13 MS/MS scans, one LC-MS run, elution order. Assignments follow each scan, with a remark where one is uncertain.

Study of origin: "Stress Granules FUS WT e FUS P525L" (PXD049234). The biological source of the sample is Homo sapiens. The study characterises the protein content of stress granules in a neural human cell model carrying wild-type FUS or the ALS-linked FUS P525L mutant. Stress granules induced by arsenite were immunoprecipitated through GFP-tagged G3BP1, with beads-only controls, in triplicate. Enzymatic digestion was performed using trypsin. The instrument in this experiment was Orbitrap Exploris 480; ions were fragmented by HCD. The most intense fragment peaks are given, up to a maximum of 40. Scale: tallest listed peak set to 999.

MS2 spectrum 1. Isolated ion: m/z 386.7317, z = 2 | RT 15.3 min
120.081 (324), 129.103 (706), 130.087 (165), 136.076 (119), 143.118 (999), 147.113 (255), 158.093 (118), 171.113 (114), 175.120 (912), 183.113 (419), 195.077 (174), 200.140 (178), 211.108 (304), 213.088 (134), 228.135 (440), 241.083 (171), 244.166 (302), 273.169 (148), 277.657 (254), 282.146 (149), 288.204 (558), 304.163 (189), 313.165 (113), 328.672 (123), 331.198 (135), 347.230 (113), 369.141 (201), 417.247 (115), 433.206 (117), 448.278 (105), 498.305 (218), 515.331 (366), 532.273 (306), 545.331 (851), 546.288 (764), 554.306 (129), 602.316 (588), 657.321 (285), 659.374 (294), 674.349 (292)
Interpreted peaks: y1+ +K at 147.113; y3+ +TV at 347.230; y4+ +T at 448.278; y5+ +P at 545.331; y5++ at 273.169; y6+ +N at 659.374; b2+ +IN at 228.135; y1-H2O+ at 129.103; y1-NH3+ at 130.087; b2-NH3+ at 211.108; a2+ at 200.140
Top candidate: INPTTVK (75%); LNLTSPK (20%)
More than one sequence is compatible with the scan.

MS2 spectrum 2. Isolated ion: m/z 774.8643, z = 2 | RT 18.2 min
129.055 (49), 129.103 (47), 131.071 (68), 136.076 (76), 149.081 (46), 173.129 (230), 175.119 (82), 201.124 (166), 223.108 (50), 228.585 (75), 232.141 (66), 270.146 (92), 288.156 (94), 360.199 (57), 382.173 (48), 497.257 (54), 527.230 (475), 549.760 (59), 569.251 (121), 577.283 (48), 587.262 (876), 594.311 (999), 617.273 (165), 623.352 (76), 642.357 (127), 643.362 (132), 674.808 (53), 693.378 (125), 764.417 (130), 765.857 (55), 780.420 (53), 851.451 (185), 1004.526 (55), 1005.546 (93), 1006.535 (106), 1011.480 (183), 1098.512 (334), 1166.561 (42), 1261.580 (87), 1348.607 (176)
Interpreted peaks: y1+ +R at 175.119; y2+ +G at 232.141; y3+ +Q at 360.199; y4+ +H at 497.257; y5+ +P at 594.311; y6+ +V at 693.378; y7+ +A at 764.417; y8+ +S at 851.451; y9+ +C[Carbamidomethyl] at 1011.480; y10+ +S at 1098.512; y10++ at 549.760; y11+ +Y at 1261.580; y12+ +S at 1348.607; y12++ at 674.808; b2+ +SI at 201.124; b3+ +S at 288.156; y5-NH3+ at 577.283; b3-H2O+ at 270.146; a2+ at 173.129; parent-H2O++ at 765.857; imm(Y) at 136.076
Top candidate: SISYSC[Carbamidomethyl]SAVPHQGR (99%)

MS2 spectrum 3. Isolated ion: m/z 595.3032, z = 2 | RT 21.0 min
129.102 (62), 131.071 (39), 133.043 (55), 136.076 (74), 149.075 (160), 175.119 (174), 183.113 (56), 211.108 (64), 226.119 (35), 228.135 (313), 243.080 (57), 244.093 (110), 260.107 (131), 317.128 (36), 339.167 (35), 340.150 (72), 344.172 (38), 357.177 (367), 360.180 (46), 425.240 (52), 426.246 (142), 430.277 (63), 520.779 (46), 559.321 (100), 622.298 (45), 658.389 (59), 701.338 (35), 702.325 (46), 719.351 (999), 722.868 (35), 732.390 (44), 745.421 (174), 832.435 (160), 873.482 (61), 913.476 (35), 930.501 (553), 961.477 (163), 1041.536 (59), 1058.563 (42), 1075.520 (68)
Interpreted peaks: y1+ +R at 175.119; y4+ +AAL at 430.277; y5+ +E at 559.321; y6+ +V at 658.389; y7+ +S at 745.421; y8+ +Q at 873.482; y9+ +G at 930.501; y10+ +Q at 1058.563; b2+ +MQ at 260.107; b3+ +G at 317.128; y9-NH3+ at 913.476; y10-NH3+ at 1041.536; y10-H2O++ at 520.779; b2-NH3+ at 243.080
Top candidate: MQGQSVEAALR (99%)

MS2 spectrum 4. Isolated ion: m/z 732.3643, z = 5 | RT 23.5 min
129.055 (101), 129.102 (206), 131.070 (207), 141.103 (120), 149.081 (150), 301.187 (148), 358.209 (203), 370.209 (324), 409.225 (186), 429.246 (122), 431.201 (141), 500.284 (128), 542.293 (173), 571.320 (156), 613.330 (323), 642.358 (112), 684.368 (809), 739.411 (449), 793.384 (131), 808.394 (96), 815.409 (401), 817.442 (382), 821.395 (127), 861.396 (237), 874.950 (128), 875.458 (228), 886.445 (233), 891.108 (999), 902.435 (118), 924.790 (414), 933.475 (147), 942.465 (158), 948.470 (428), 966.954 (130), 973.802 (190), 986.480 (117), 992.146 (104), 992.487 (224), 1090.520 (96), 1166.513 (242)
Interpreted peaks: y3+ +PGK at 301.187; y4+ +G at 358.209; y5+ +A at 429.246; y6+ +A at 500.284; y7+ +A at 571.320; y8+ +A at 642.358; y9+ +P at 739.411; y9++ at 370.209; y18++ at 874.950; y27+++ at 891.108; y28+++ +T at 924.790; y29+++ +A at 948.470; y30+++ +M at 992.146; b6+ at 542.293; b7+ +A at 613.330; b8+ +A at 684.368; b9+ +M at 815.409; b10+ +A at 886.445; b29+++ at 973.802; y1-H2O+ at 129.102; y18++ M+1 at 875.458; y30+++ M+1 at 992.487
Top candidate: KAEAAAAAMATPARPGEAEDAAERPLQDEPAAAAGPGK (90%)

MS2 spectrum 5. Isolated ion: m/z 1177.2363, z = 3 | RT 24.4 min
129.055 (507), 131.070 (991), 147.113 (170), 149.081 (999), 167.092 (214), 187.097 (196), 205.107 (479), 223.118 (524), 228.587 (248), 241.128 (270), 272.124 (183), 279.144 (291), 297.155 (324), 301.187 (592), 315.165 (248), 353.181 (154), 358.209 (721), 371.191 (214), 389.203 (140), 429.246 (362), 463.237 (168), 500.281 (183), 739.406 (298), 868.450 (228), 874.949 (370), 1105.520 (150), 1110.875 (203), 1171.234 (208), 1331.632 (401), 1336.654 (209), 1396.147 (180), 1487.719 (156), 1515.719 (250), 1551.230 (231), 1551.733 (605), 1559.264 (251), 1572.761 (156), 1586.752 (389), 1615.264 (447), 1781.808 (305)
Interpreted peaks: y1+ +K at 147.113; y3+ +PG at 301.187; y4+ +G at 358.209; y5+ +A at 429.246; y6+ +A at 500.281; y9+ +PAA at 739.406; y10+ +E at 868.450; y18++ at 874.949; y30++ at 1487.719; b3+ +AEA at 272.124; b19+ at 1781.808; b27++ at 1331.632; b28++ +E at 1396.147; b31++ +PAA at 1515.719; b32++ +A at 1551.230; b33++ +A at 1586.752; b34++ +G at 1615.264; parent-H2O+++ at 1171.234; AAGP internal at 297.155; b32++ M+1 at 1551.733
Top candidate: AEAAAAAMATPARPGEAEDAAERPLQDEPAAAAGPGK (90%)

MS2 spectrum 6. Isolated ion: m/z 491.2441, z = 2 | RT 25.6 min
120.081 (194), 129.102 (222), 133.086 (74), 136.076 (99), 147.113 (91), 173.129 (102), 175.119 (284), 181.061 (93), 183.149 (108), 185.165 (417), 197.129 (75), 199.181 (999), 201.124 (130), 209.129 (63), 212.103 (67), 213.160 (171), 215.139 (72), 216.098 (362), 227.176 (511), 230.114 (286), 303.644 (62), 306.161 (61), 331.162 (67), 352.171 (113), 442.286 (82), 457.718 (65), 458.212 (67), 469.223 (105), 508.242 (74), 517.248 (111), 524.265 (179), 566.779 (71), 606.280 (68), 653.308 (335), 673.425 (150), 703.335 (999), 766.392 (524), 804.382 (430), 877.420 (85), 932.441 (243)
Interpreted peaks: y1+ +R at 175.119; y4+ +AMF at 524.265; y5+ +E at 653.308; y6+ +I at 766.392; b2+ +SQ at 216.098; y7-NH3+ at 877.420; imm(F) at 120.081
Top candidate: SQIEAMFR (99%)

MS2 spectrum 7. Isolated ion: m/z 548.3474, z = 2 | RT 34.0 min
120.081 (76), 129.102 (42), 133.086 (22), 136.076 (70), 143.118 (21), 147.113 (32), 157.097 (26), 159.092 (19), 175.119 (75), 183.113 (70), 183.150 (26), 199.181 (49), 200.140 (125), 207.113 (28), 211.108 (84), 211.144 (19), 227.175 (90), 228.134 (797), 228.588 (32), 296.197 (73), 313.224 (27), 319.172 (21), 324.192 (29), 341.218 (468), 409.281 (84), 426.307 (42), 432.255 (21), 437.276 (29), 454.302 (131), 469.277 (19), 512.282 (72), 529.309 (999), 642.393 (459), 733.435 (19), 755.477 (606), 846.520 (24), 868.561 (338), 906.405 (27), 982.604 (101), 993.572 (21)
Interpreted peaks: y1+ +R at 175.119; y3+ +SG at 319.172; y4+ +L at 432.255; y5+ +P at 529.309; y6+ +I at 642.393; y7+ +L at 755.477; y8+ +I at 868.561; y9+ +N at 982.604; b2+ +IN at 228.134; b3+ +I at 341.218; b4+ +L at 454.302; y5-NH3+ at 512.282; b2-NH3+ at 211.108; b3-NH3+ at 324.192; b4-NH3+ at 437.276; a2+ at 200.140; a3+ at 313.224; a4+ at 426.307; IP-CO internal at 183.150; IL-CO internal at 199.181; IP internal at 211.144; IL internal at 227.175
Top candidate: INILIPLSGR (99%)

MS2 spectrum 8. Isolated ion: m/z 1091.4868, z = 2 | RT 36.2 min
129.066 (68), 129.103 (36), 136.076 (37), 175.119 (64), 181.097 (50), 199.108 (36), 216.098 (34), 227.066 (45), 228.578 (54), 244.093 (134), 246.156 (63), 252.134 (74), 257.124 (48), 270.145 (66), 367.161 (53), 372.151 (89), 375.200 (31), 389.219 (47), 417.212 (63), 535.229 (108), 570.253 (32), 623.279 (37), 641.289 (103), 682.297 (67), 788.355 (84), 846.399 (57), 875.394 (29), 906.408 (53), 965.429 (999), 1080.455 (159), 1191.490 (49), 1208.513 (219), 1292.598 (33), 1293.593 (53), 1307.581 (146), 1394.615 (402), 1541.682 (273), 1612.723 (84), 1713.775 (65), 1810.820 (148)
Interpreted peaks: y1+ +R at 175.119; y2+ +A at 246.156; y3+ +E at 375.200; y4+ +C[Carbamidomethyl] at 535.229; y5+ +F at 682.297; y7+ +PW at 965.429; y8+ +D at 1080.455; y9+ +Q at 1208.513; y10+ +V at 1307.581; y11+ +S at 1394.615; y12+ +F at 1541.682; y13+ +A at 1612.723; y14+ +T at 1713.775; y15+ +P at 1810.820; b2+ +GA at 129.066; b3+ +Q at 257.124; b4+ +D at 372.151; b6+ +PT at 570.253; b7+ +A at 641.289; b8+ +F at 788.355; b9+ +S at 875.394; y9-NH3+ at 1191.490; b7-H2O+ at 623.279; PT-H2O internal at 181.097; PT internal at 199.108; QD-CO internal at 216.098; QD internal at 244.093; PTA-H2O internal at 252.134; PTA internal at 270.145; PTAF internal at 417.212
Top candidate: GAQDPTAFSVQDPWFC[Carbamidomethyl]EAR (99%)

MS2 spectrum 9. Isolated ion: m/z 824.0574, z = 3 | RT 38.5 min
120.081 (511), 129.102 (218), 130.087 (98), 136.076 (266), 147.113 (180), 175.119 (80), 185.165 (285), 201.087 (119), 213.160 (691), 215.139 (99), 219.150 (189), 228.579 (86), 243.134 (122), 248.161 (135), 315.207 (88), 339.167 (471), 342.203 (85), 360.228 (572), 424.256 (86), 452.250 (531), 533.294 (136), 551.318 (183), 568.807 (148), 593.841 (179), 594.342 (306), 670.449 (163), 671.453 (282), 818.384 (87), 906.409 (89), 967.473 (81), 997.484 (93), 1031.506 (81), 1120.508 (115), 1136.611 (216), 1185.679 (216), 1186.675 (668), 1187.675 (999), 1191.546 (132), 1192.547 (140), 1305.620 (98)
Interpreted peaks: y1+ +K at 147.113; y2+ +T at 248.161; b2+ +EA at 201.087; y1-H2O+ at 129.102; y1-NH3+ at 130.087; parent-NH3+++ at 818.384; imm(F) at 120.081; imm(Y) at 136.076
Top candidate: EAYFQHMSGLSTGFHDVLAMTK (60%)

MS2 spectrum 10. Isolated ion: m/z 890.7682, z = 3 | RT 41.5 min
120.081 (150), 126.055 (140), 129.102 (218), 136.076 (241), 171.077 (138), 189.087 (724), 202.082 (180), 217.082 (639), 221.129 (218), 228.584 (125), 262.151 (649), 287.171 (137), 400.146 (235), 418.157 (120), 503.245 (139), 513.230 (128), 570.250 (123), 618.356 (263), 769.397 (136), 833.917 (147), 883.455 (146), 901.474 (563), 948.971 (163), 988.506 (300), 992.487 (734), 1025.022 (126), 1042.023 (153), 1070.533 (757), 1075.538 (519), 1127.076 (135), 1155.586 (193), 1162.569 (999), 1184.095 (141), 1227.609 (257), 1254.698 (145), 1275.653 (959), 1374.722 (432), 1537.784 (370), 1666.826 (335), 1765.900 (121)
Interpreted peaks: y2+ +SR at 262.151; y5+ +KLD at 618.356; y8+ +PAD at 901.474; y9+ +S at 988.506; y10+ +S at 1075.538; y11+ +S at 1162.569; y12+ +L at 1275.653; y13+ +V at 1374.722; y14+ +Y at 1537.784; y14++ at 769.397; y15+ +E at 1666.826; y15++ at 833.917; y16+ +V at 1765.900; y16++ at 883.455; y17++ +M at 948.971; y18++ +S at 992.487; y19++ +V at 1042.023; y20++ +G at 1070.533; y21++ +L at 1127.076; y22++ +G at 1155.586; y23++ +G at 1184.095; y24++ +S at 1227.609; b2+ +SE at 217.082; b5+ +SGG at 418.157; b5-H2O+ at 400.146; b6-H2O+ at 513.230; b7-H2O+ at 570.250; a2+ at 189.087; SGG internal at 202.082; imm(Y) at 136.076
Top candidate: SESGGLGVSMVEYVLSSSPADKLDSR (99%)

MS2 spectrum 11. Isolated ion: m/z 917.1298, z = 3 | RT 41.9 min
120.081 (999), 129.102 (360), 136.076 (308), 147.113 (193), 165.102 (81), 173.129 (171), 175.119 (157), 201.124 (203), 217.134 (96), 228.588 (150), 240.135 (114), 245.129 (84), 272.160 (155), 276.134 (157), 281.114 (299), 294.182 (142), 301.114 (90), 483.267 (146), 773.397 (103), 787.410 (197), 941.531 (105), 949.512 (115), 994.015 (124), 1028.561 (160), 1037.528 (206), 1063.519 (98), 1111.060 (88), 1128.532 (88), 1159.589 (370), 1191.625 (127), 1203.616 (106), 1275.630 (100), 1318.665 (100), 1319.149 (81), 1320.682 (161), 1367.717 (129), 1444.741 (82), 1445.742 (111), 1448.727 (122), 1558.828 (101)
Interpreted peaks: y1+ +K at 147.113; y2+ +F at 294.182; y12+ at 1367.717; y18++ at 994.015; y19++ +S at 1037.528; y20++ +F at 1111.060; y21++ +P at 1159.589; y25++ at 1318.665; b2+ +LS at 201.124; y1-H2O+ at 129.102; b3-H2O+ at 240.135; a2+ at 173.129; PF-CO internal at 217.134; PF internal at 245.129; imm(F) at 120.081
Top candidate: LSGSSPFSSAFNSLSLDKESGLLMFK (90%)

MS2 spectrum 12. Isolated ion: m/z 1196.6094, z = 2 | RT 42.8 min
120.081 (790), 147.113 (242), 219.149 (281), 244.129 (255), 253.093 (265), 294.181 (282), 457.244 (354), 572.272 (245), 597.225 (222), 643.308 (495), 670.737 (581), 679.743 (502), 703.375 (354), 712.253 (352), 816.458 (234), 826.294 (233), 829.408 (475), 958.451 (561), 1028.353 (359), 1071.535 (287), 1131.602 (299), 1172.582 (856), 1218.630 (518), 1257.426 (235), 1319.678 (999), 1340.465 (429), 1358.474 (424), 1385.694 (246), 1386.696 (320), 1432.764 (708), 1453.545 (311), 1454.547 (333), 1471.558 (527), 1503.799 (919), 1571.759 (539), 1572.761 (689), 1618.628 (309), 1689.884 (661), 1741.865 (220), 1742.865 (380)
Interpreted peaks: y6+ at 703.375; y7+ +L at 816.458; y10+ +SEV at 1131.602; y11+ +S at 1218.630; y12+ +T at 1319.678; y13+ +L at 1432.764; y14+ +A at 1503.799; b3+ +TAA at 244.129
Top candidate: TAAVSC[Carbamidomethyl]LWALTSSEVLSAEQIR (90%)
Likely co-fragmented peptide: HDSEQDNSDNNTIFVQGLGENVTIESVADYFK (3+), giving y1+ at 147.113; b2+ at 253.093; y2+ at 294.181; y3+ at 457.244; y4+ at 572.272; b5+ at 597.225; y5+ at 643.308; b6+ at 712.253; b7+ at 826.294; y7+ at 829.408; y8+ at 958.451; b9+ at 1028.353; y9+ at 1071.535; y10+ at 1172.582; y12+ at 1385.694; y14+ at 1571.759; y16+ at 1741.865

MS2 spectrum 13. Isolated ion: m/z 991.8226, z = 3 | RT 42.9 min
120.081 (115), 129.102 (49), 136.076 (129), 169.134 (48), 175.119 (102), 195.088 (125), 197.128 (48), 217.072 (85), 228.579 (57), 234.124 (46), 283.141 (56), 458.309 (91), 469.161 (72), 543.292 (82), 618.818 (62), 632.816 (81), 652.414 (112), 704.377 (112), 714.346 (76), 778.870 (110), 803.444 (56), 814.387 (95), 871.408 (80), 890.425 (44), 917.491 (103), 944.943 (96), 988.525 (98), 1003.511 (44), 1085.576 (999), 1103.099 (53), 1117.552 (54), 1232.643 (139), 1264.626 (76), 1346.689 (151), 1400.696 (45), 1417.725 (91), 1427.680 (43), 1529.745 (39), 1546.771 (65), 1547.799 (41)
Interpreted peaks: y1+ +R at 175.119; y4+ +VIA at 458.309; y6+ +MD at 704.377; y7+ +V at 803.444; y8+ +N at 917.491; y9+ +A at 988.525; y10+ +P at 1085.576; y10++ at 543.292; y11+ +F at 1232.643; y12+ +N at 1346.689; y13+ +A at 1417.725; y14+ +E at 1546.771; b2+ +GH at 195.088; b4+ +NC[Carbamidomethyl] at 469.161; b8+ at 890.425; b9+ +L at 1003.511; b10+ +N at 1117.552; b11+ +F at 1264.626; b11++ at 632.816; b12+ +Y at 1427.680; b12++ at 714.346; b13++ +E at 778.870; b14++ +A at 814.387; b15++ +N at 871.408; b16++ +F at 944.943; y13-NH3+ at 1400.696; y14-NH3+ at 1529.745; PV-CO internal at 169.134; PV internal at 197.128; PAN internal at 283.141; imm(F) at 120.081; imm(Y) at 136.076
Top candidate: GHNC[Carbamidomethyl]PKPVLNFYEANFPANVMDVIAR (99%)